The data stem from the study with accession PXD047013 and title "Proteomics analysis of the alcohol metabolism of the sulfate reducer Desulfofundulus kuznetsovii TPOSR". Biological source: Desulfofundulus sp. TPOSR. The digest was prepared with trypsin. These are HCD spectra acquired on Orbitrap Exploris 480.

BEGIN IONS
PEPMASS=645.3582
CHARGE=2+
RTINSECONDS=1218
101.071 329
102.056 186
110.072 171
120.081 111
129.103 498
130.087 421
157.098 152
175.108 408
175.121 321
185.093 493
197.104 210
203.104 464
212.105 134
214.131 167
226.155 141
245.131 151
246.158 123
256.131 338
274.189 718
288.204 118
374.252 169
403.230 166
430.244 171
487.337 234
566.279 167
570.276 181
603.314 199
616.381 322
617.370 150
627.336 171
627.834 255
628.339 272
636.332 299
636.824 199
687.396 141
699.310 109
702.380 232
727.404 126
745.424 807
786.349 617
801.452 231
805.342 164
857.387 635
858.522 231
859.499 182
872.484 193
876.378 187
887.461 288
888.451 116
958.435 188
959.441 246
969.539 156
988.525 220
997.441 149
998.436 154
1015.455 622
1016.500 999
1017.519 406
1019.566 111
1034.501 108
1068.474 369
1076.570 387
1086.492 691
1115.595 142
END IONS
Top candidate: GRGFAVVAEEVR (near certain, 99%)
Error: +10.1 ppm
Cleavages seen: 9 of 11
Measured neutral mass: 1288.702 Da
Fragment annotation:
  102.06 Imm-E
  120.08 Imm-F
  175.12 y1
  197.10 b2-NH3
  214.13 b2
  274.19 y2
  403.23 y3
  603.31 y5
  687.40 b7
  702.38 y6
  801.45 y7
  872.48 y8
  887.46 b9
  988.53 a10
  1016.50 b10
  1019.57 y9
  1076.57 y10
  1115.60 b11